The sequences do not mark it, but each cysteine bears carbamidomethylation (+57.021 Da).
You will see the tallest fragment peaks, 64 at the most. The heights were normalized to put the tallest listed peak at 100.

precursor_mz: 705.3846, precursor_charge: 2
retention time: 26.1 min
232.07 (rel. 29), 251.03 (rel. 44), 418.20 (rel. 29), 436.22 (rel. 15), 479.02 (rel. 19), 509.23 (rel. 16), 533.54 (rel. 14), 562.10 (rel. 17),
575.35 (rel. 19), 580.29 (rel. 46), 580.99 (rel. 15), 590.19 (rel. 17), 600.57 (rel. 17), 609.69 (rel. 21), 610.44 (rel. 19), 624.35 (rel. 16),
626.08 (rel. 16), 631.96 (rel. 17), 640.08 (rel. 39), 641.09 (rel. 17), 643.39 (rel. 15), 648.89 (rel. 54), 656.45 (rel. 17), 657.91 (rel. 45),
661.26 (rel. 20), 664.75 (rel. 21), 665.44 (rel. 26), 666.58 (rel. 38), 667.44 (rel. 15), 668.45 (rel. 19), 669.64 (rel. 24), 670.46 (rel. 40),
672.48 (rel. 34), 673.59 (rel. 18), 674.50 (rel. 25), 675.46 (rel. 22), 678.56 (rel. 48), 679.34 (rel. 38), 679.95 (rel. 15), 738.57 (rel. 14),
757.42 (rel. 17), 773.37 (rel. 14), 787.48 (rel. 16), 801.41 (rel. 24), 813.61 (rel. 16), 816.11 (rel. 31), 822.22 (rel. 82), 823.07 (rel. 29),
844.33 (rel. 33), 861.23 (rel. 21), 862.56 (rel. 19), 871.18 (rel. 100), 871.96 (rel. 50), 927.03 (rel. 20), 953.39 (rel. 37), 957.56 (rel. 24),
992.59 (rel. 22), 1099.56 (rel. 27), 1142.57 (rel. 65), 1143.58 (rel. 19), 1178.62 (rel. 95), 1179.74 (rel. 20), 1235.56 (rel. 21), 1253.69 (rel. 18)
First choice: LHGQLSSLRGEGR, 0.99
Precursor error: +0.8 ppm
Intensity explained: 24%
Bond coverage: 7 of 12
Protein: Arf-GAP with GTPase, ANK repeat and PH domain-containing protein 2 (Agap2, Q3UHD9)
Organism: Mus musculus
Measured neutral mass: 1408.755 Da
Interpreted peaks:
232.07	y2
251.03	b2
418.20	y4 or b4-H2O
436.22	b4
580.29	y11++
648.89	y12++
757.42	y7-NH3
861.23	y8
957.56	y9-NH3
992.59	b9
1178.62	b11
1179.74	b11 M+1
1235.56	b12

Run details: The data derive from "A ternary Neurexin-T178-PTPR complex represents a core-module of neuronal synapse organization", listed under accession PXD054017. The study's record names Mus musculus and Rattus norvegicus. Conditions of this sample: material: brain membrane fraction; genotype: NRX3 knockout; treatment: affinity purification with anti-NRX3; method: Orbitrap Elite, CID top10. Digestion: trypsin. The data were collected using CID fragmentation. MS2 resolution: low (0.5 m/z tolerance).